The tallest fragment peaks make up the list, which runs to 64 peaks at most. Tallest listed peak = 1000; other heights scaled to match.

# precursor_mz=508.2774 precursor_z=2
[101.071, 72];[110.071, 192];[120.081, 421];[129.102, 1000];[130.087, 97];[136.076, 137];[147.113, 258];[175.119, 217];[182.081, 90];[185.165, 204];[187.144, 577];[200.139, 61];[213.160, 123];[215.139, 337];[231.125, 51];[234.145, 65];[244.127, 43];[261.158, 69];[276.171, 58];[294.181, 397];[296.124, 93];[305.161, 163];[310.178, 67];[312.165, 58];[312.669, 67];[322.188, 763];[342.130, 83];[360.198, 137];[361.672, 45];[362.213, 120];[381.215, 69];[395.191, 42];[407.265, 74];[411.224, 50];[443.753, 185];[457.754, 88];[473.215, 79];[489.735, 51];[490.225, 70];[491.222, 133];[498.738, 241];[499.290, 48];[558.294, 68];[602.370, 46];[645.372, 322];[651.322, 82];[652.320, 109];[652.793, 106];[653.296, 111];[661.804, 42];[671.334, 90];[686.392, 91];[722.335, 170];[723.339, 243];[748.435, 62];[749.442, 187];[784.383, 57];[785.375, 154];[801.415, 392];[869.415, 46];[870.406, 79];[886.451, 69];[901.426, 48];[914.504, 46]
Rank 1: TLDKFTYK
Confidence: 0.99
Mods: none | Precursor mass error: +1.6 ppm | Share of listed intensity explained: 38% | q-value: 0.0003 | Protein: TonB-dependent receptor plug (Celly_0153, F0RGG3) | Protein positions: 201-208 | Species: Cellulophaga lytica | Neutral mass: 1014.540 Da | Termini: one end was not made by the enzyme | Residues whose order the peaks leave open: none
Fragment matches:
[101.071, 72] ?;[110.071, 192] ?;[120.081, 421] immonium F;[129.102, 1000] y1-H2O;[130.087, 97] y1-NH3;[136.076, 137] immonium Y;[147.113, 258] y1;[175.119, 217] ?;[182.081, 90] ?;[185.165, 204] ?;[187.144, 577] a2;[200.139, 61] ?;[213.160, 123] ?;[215.139, 337] b2;[231.125, 51] ?;[234.145, 65] ?;[244.127, 43] ?;[261.158, 69] ?;[276.171, 58] ?;[294.181, 397] ?;[296.124, 93] ?;[305.161, 163] ?;[310.178, 67] y2;[312.165, 58] ?;[312.669, 67] ?;[322.188, 763] ?;[342.130, 83] ?;[360.198, 137] ?;[361.672, 45] ?;[362.213, 120] ?;[381.215, 69] ?;[395.191, 42] ?;[407.265, 74] ?;[411.224, 50] y3;[443.753, 185] ?;[457.754, 88] y7++;[473.215, 79] ?;[489.735, 51] ?;[490.225, 70] ?;[491.222, 133] ?;[498.738, 241] ?;[499.290, 48] ?;[558.294, 68] y4;[602.370, 46] ?;[645.372, 322] ?;[651.322, 82] ?;[652.320, 109] ?;[652.793, 106] ?;[653.296, 111] ?;[661.804, 42] ?;[671.334, 90] ?;[686.392, 91] y5;[722.335, 170] ?;[723.339, 243] ?;[748.435, 62] ?;[749.442, 187] ?;[784.383, 57] y6-NH3;[785.375, 154] ?;[801.415, 392] y6;[869.415, 46] ?;[870.406, 79] ?;[886.451, 69] ?;[901.426, 48] ?;[914.504, 46] y7

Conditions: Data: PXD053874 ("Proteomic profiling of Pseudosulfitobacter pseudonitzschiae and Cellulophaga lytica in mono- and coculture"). The study covers Cellulophaga lytica and Pseudosulfitobacter pseudonitzschiae. The sample: material: cells from agar colonies; medium: RMAR agar (1.2% agar). Proteolytic enzyme: trypsin. The fragmentation method was HCD, and the measurements were made on Orbitrap Exploris 480.